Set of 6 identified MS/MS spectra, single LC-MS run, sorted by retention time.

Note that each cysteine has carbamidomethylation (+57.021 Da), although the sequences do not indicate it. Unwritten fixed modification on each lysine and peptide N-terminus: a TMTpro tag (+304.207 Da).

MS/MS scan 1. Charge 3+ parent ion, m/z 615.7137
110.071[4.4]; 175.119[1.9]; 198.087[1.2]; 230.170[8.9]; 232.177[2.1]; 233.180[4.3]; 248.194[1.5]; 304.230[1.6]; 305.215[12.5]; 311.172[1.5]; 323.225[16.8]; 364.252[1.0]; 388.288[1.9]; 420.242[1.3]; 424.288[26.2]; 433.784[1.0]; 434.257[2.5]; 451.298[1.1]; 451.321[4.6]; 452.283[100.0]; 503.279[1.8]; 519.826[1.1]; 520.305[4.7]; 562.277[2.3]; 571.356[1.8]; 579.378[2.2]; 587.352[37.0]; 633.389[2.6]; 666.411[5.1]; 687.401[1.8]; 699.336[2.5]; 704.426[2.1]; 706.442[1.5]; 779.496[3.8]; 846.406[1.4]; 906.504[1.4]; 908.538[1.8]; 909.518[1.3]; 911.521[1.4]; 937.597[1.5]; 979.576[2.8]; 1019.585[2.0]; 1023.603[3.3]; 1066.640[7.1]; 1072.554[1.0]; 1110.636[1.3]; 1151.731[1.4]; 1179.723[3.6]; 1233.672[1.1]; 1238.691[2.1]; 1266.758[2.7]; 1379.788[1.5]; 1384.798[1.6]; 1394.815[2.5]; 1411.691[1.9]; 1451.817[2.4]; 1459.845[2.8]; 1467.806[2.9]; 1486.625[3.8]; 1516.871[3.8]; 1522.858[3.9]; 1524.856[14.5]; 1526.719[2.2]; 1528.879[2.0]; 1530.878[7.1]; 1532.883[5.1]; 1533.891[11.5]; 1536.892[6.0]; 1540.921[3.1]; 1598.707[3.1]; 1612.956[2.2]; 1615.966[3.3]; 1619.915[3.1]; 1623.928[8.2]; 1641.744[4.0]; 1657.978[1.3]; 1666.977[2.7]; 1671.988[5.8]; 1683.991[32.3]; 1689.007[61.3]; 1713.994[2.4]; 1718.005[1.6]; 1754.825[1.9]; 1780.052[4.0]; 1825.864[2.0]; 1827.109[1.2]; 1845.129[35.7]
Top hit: EKAELSQK
Match confidence: probable, 90%
Organism: Rattus norvegicus
Peak identities: 451.321 is y1+ +K; 579.378 is y2+ +Q; 666.411 is y3+ +S; 779.496 is y4+ +L; 908.538 is y5+ +E; 979.576 is y6+ +A; 706.442 is y7++ +K; 434.257 is b1+ +E; 433.784 is b2++ +K; 937.597 is b3+ +A; 1066.640 is b4+ +E; 1179.723 is b5+ +L; 1266.758 is b6+ +S; 1394.815 is b7+ +Q; 1151.731 is a5+; 1845.129 is precursor+; 305.215 is tag ion

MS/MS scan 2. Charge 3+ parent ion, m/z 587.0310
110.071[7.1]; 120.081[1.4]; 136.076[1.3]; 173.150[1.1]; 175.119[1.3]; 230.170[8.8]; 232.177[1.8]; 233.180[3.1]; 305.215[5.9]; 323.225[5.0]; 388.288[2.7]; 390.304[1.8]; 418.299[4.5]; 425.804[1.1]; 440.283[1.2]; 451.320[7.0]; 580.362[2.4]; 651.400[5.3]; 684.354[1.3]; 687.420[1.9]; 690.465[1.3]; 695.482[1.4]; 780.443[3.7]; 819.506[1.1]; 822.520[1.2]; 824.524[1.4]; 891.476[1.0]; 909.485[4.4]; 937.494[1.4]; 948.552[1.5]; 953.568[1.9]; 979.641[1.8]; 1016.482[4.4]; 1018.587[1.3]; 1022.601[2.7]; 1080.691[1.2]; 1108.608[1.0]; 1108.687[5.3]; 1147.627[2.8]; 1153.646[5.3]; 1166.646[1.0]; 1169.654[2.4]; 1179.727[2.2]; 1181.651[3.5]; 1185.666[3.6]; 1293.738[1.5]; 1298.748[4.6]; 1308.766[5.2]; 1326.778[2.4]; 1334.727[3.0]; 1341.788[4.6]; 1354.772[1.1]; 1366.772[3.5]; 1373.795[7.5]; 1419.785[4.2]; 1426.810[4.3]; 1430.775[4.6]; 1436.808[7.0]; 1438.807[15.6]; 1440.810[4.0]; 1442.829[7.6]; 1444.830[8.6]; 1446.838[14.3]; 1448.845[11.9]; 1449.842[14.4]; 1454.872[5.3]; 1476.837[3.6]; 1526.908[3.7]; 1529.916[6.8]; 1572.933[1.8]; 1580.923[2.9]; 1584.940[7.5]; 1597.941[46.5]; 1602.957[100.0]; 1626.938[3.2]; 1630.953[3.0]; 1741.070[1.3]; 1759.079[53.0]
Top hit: LKEEAEK
Match confidence: probable, 90%
Peak identities: 451.320 is y1+ +K; 580.362 is y2+ +E; 651.400 is y3+ +A; 780.443 is y4+ +E; 909.485 is y5+ +E; 1341.788 is y6+ +K; 418.299 is b1+ +L; 425.804 is b2++ +K; 979.641 is b3+ +E; 1108.687 is b4+ +E; 1179.727 is b5+ +A; 1308.766 is b6+ +E; 891.476 is y5-H2O+; 390.304 is a1+; 1080.691 is a4+; 1759.079 is precursor+; 305.215 is tag ion

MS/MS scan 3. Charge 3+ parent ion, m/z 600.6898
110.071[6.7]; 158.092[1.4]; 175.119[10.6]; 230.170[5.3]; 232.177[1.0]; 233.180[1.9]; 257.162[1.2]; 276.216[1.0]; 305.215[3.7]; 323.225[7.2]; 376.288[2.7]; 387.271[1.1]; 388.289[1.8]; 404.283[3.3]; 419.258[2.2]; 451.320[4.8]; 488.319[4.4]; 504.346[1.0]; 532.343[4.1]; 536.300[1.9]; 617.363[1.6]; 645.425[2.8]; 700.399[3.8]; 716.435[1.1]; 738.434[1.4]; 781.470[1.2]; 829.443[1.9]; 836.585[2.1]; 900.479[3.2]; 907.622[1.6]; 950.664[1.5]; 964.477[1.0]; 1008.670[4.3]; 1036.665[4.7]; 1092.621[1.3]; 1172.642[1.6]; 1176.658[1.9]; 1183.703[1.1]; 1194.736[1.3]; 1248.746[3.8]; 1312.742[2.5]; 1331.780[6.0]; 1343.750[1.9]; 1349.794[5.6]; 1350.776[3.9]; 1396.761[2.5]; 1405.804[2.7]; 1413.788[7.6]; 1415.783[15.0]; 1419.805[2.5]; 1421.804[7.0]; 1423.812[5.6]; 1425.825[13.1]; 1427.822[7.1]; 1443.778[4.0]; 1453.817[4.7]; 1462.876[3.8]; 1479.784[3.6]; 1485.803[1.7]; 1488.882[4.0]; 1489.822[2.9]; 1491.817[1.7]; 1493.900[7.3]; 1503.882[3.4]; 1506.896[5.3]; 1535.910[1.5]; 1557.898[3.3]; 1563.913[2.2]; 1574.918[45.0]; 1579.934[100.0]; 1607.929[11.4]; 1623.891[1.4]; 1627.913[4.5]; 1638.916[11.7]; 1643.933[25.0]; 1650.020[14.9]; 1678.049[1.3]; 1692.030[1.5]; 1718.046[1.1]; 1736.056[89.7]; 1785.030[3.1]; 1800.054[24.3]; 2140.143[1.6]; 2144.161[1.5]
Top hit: VKAEM[+15.9949]ETLVR
Match confidence: probable, 90%
Organism: Rattus norvegicus
Peak identities: 175.119 is y1+ +R; 387.271 is y3+ +LV; 488.319 is y4+ +T; 617.363 is y5+ +E; 964.477 is y8+ +AEM[+15.9949]; 404.283 is b1+ +V; 836.585 is b2+ +K; 907.622 is b3+ +A; 1036.665 is b4+ +E; 1183.703 is b5+ +M[+15.9949]; 1312.742 is b6+ +E; 1413.788 is b7+ +T; 158.092 is y1-NH3+; 257.162 is y2-NH3+; 700.399 is y6-CH4SO+; 829.443 is y7-CH4SO+; 900.479 is y8-CH4SO+; 1248.746 is b6-CH4SO+; 1349.794 is b7-CH4SO+; 1462.876 is b8-CH4SO+; 1607.929 is b9-H2O+; 376.288 is a1+; 1008.670 is a4+; 1800.054 is precursor+; 305.215 is tag ion

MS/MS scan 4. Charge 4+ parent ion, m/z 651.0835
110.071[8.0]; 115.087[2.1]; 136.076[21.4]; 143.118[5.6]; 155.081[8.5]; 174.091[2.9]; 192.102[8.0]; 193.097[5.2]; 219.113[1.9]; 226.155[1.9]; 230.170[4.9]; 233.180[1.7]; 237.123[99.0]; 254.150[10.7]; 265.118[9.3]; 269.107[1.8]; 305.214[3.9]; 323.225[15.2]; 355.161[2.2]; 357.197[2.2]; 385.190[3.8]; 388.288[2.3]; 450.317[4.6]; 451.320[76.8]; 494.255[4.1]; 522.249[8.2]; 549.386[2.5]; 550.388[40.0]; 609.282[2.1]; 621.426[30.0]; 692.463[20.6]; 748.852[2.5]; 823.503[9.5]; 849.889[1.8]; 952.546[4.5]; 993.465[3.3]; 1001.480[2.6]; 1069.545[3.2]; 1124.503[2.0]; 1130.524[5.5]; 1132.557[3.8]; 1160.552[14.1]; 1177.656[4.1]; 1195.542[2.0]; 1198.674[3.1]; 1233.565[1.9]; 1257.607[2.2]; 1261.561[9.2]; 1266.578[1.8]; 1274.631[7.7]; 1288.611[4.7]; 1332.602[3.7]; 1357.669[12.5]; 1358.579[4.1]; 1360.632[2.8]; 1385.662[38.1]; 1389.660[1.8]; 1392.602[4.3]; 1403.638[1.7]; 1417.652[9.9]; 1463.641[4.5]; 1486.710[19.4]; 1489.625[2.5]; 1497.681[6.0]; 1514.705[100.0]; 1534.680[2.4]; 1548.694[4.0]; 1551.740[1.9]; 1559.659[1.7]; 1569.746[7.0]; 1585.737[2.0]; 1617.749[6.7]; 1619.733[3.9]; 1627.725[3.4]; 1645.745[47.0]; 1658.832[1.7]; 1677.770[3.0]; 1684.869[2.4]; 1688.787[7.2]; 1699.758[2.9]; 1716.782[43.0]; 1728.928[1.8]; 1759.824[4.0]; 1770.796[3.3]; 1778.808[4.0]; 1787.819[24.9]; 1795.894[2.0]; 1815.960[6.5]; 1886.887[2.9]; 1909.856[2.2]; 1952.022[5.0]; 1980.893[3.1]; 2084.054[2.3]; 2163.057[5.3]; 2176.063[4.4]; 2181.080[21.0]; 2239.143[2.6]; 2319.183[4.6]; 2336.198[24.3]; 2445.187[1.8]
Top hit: TYPGVMHSSCPQEMAAVK
Match confidence: probable, 90%
Organism: Rattus norvegicus
Peak identities: 451.320 is y1+ +K; 550.388 is y2+ +V; 621.426 is y3+ +A; 692.463 is y4+ +A; 823.503 is y5+ +M; 952.546 is y6+ +E; 1177.656 is y8+ +PQ; 1778.808 is b13+; 1909.856 is b14+ +M; 1980.893 is b15+ +A; 254.150 is internal PGV; 355.161 is internal PQE; 385.190 is internal PGVM; 522.249 is internal PGVMH; 609.282 is internal PGVMHS; 110.071 is Imm-H; 136.076 is Imm-Y; 305.214 is tag ion

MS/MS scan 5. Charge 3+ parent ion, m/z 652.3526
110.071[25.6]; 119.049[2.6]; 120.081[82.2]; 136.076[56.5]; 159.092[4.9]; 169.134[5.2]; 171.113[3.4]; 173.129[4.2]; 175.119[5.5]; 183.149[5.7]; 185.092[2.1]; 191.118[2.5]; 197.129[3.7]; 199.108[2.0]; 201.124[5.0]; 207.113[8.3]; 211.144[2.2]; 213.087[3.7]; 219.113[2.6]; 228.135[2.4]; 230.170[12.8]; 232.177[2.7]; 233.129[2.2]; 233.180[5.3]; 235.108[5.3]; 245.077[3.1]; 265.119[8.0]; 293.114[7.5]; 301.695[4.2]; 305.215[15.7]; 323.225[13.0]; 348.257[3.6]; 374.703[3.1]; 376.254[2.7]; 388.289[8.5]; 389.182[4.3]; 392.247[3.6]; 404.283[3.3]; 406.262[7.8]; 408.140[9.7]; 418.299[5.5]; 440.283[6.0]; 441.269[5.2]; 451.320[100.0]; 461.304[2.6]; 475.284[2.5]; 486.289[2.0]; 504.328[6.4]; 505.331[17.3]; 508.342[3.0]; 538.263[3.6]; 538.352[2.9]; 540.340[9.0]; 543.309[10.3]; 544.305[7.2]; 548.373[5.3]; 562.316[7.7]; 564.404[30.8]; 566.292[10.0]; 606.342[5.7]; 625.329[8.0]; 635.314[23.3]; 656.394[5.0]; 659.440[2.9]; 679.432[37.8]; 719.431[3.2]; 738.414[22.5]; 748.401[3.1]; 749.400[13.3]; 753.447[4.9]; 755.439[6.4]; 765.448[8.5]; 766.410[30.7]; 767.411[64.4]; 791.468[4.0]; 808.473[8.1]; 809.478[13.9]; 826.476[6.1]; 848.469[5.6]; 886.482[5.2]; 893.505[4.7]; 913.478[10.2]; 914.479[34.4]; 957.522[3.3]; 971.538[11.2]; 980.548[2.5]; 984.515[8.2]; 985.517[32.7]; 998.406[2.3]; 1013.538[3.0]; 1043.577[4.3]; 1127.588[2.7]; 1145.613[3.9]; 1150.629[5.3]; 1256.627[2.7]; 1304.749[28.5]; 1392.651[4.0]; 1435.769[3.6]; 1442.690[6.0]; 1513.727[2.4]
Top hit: TCSIFAYEDIK
Match confidence: secure, 99%
Peak identities: 451.320 is y1+ +K; 564.404 is y2+ +I; 679.432 is y3+ +D; 808.473 is y4+ +E; 971.538 is y5+ +Y; 406.262 is b1+ +T; 566.292 is b2+ +C; 766.410 is b4+ +SI; 913.478 is b5+ +F; 984.515 is b6+ +A; 635.314 is b3-H2O+; 748.401 is b4-H2O+; 625.329 is a3+; 738.414 is a4+; 173.129 is internal SI-CO; 191.118 is internal FA-CO; 201.124 is internal SI; 207.113 is internal AY-CO; 219.113 is internal FA; 235.108 is internal AY; 245.077 is internal ED; 265.119 is internal YE-CO; 293.114 is internal YE; 408.140 is internal YED; 120.081 is Imm-F; 136.076 is Imm-Y; 305.215 is tag ion

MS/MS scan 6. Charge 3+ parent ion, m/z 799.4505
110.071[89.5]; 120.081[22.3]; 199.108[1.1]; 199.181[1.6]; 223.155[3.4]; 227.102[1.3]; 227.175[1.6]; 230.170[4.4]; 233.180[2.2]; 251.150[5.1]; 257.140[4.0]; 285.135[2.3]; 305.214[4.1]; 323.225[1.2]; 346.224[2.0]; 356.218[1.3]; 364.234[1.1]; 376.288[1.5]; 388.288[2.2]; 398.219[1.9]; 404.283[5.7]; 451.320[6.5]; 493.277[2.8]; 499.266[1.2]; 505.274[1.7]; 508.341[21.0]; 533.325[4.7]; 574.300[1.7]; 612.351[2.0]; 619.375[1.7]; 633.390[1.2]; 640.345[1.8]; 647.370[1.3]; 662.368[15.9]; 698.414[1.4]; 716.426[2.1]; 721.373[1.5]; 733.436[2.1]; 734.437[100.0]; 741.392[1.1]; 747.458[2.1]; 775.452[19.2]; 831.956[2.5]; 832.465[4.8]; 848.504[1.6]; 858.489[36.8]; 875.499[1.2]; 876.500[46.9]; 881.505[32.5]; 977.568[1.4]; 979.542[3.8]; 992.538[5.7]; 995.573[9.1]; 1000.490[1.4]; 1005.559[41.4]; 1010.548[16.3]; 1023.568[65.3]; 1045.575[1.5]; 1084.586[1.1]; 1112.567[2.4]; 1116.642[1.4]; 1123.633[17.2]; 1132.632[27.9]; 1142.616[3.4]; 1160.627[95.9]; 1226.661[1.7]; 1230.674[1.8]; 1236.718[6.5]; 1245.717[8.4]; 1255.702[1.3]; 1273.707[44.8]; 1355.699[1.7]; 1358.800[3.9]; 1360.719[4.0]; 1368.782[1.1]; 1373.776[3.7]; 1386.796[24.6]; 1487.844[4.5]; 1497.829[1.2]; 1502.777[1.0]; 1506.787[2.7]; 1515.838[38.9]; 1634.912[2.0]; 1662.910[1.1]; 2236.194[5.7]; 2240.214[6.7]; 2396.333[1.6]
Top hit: VEELTFHLLEFPEGK
Match confidence: secure, 99%
Peak identities: 451.320 is y1+ +K; 508.341 is y2+ +G; 734.437 is y4+ +PE; 881.505 is y5+ +F; 1010.548 is y6+ +E; 1123.633 is y7+ +L; 1236.718 is y8+ +L; 1373.776 is y9+ +H; 404.283 is b1+ +V; 533.325 is b2+ +E; 662.368 is b3+ +E; 775.452 is b4+ +L; 876.500 is b5+ +T; 1023.568 is b6+ +F; 1160.627 is b7+ +H; 1273.707 is b8+ +L; 1386.796 is b9+ +L; 1515.838 is b10+ +E; 1662.910 is b11+ +F; 831.956 is b11++; 619.375 is y3-H2O+; 716.426 is y4-H2O+; 992.538 is y6-H2O+; 858.489 is b5-H2O+; 1005.559 is b6-H2O+; 1142.616 is b7-H2O+; 1255.702 is b8-H2O+; 1368.782 is b9-H2O+; 1497.829 is b10-H2O+; 376.288 is a1+; 747.458 is a4+; 848.504 is a5+; 995.573 is a6+; 1132.632 is a7+; 1245.717 is a8+; 1358.800 is a9+; 1487.844 is a10+; 1634.912 is a11+; 2396.333 is precursor+; 199.108 is internal PE-CO; 199.181 is internal LL-CO; 223.155 is internal HL-CO; 227.102 is internal PE; 227.175 is internal LL; 251.150 is internal HL; 257.140 is internal FH-CO; 285.135 is internal FH; 356.218 is internal LLE; 364.234 is internal HLL; 398.219 is internal FHL; 493.277 is internal HLLE; 499.266 is internal LTFH; 110.071 is Imm-H; 120.081 is Imm-F; 305.214 is tag ion; 832.465 is b11++ isotope

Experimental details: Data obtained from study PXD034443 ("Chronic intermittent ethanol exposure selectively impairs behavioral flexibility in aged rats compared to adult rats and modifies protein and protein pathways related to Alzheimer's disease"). Sample source (organism): Rattus norvegicus. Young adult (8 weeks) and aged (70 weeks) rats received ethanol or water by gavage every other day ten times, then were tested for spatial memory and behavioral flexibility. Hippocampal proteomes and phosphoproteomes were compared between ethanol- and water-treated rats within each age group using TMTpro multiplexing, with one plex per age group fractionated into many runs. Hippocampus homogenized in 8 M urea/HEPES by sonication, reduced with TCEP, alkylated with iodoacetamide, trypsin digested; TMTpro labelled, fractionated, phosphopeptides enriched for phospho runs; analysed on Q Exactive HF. Experimental condition: material: hippocampus; time: young adult (8 weeks old at start); tmt mix: ethanol gavage and water gavage rats; fraction: 5. Proteolysis: trypsin. Instrument = Q Exactive HF.